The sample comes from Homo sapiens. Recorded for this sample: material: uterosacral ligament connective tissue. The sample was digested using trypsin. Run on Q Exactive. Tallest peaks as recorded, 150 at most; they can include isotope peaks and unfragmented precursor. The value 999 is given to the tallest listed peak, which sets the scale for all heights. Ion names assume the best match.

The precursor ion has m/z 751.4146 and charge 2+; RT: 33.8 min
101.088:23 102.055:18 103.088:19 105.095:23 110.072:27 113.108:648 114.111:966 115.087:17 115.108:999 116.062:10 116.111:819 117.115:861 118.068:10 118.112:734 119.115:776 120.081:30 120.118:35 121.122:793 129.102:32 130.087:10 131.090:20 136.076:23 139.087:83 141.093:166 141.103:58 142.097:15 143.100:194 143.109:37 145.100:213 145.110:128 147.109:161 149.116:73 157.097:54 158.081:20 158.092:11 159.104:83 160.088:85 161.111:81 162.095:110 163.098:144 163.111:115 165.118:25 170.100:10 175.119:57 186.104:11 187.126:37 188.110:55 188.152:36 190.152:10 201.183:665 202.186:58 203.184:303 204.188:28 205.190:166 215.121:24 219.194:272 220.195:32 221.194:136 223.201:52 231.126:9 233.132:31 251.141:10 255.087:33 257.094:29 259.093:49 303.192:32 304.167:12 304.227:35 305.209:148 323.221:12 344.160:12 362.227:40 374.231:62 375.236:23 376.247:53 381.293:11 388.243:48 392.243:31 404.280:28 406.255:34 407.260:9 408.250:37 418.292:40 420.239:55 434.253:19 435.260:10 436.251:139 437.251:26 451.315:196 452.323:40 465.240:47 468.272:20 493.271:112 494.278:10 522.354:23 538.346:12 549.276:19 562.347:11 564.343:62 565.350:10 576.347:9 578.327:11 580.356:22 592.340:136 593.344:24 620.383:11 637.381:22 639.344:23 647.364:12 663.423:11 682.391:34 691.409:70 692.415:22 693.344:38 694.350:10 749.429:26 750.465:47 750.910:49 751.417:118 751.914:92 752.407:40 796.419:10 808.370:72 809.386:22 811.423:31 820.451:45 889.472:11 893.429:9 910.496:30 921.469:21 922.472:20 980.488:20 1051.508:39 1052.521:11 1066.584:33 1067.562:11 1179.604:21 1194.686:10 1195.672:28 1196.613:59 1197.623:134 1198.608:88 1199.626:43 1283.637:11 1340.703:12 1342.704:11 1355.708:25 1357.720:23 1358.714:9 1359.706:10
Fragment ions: 451.315 -> y1 +K[+304.2054], 522.354 -> y2 +A, 682.391 -> y3 +C[+57.0215], 811.423 -> y4 +E, 910.496 -> y5 +V, 1066.584 -> y7 +GV, 436.251 -> b1 +[+304.2054]-M, 493.271 -> b2 +G, 592.340 -> b3 +V, 691.409 -> b4 +V, 820.451 -> b5 +E, 980.488 -> b6 +C[+57.0215], 1051.508 -> b7 +A, 408.250 -> a1, 564.343 -> a3, 751.417 -> p^2+, 102.055 -> imm E, 305.209 -> whole tag, 113.108 -> reporter, 114.111 -> reporter, 115.108 -> reporter, 116.111 -> reporter, 117.115 -> reporter, 118.112 -> reporter, 119.115 -> reporter, 120.118 -> reporter, 121.122 -> reporter, 437.251 -> b1 13C, 494.278 -> b2 13C, 565.350 -> a3 13C, 593.344 -> b3 13C, 692.415 -> b4 13C, 751.914 -> p^2+ 13C
Top candidate: [+304.2054]-MGVVEC[+57.0215]AK[+304.2054] [99%]
Mods: an iTRAQ 8-plex tag on the N-terminus, carbamidomethylation on C6 and an iTRAQ 8-plex tag on K8; Share of listed intensity explained: 58%; Bond coverage: 7 of 7; Protein's organism: Homo sapiens; Order not shown by the fragments: none